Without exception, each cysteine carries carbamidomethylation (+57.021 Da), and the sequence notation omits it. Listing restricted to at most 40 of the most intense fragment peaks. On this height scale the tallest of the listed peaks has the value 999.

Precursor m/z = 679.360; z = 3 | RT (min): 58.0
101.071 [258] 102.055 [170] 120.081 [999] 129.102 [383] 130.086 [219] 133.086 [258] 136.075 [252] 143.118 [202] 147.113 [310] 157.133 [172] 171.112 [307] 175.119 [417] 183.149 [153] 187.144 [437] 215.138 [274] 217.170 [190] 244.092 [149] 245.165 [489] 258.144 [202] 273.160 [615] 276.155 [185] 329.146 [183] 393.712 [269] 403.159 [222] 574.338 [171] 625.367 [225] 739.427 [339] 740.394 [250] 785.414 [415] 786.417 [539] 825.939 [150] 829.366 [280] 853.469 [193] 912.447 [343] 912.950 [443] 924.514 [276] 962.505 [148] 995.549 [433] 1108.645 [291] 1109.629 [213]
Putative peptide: IGSQDVNDVLAAIDHVIEK
Assignment confidence: near certain
Molecular formula: C88H146N24O31 | Intensity explained: 38% | Bond coverage: 12 of 18 | Protein match: Acylamino-acid-releasing enzyme isoform X1 (LOC107782506, A0AC58SLZ9) | Protein positions: 647-665 | Measured neutral mass: 2035.058 Da | Order taken from the database: I1-G2, D5-D8, H15-I17
Ion assignments:
ion	m/z
y1	147.113
y2	276.155
y5	625.367
y6	740.394
y7	853.469
y8	924.514
y9	995.549
y10	1108.645
y15++	825.939
b2	171.112
b3	258.144
b8	829.366
y1-H2O	129.102
y1-NH3	130.086
a2	143.118
internal DVN	329.146
Q immonium	101.071
E immonium	102.055

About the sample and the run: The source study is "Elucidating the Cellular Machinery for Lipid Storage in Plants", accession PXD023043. organism=Nicotiana benthamiana. Experimental condition: material: leaf GFP affinity capture eluate; extract: GFP-Trap pull-down, in-gel trypsin digest. The proteins had been digested by trypsin. The spectra were recorded on Q Exactive.